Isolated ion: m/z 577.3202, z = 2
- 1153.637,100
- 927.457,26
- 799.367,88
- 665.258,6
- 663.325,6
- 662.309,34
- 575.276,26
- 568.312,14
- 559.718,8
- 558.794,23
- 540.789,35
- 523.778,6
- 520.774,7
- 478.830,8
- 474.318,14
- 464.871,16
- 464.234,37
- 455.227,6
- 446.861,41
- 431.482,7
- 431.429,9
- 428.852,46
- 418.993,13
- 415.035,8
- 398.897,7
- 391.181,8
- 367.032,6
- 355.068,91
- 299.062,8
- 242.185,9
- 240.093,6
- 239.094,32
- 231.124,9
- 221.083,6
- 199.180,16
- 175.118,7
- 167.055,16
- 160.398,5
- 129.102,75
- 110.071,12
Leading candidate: ILKHSPESSR (0.99)
PTMs: none; Backbone bonds with an ion: 6 of 9; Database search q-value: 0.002; Observed mass: 1152.626 Da; Residues whose order the peaks leave open: P6-S9
Annotated peaks: {"y1": 175.118, "y5": 575.276, "y6": 662.309, "y7": 799.367, "y8": 927.457, "y8++": 464.234, "y9++": 520.774, "y7-H2O++": 391.181, "y8-H2O++": 455.227, "b4-H2O": 474.318, "a2": 199.180, "prec-H2O++": 568.312, "immonium H": 110.071}

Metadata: The sample comes from Homo sapiens. The sample was digested using trypsin. The mass spectrometer used for acquisition was Q Exactive. Peaks come from MaxQuant's processed lists, in which most multiply charged fragments are given as 1+.